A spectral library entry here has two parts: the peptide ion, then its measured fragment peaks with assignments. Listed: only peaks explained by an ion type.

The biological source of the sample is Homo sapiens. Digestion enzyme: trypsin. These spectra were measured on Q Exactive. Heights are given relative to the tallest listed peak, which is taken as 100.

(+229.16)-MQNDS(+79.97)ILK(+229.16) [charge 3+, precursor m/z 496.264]
230.170 65 intact tag
333.215 19 a1+
359.249 3 y1-NH3+
361.210 43 b1+
376.275 98 y1+
461.273 10 a2+
471.348 2 y2-H2O+
489.268 35 b2+
489.359 100 y2+
575.316 8 a3+
586.284 6 b3-NH3+
602.444 4 y3+
603.311 25 b3+
671.466 2 y4-H3PO4+
700.326 3 b4-H2O+
701.311 6 b4-NH3+
718.337 22 b4+
787.359 45 b5-H3PO4+
900.442 2 b6-H3PO4+
ID confidence: very strong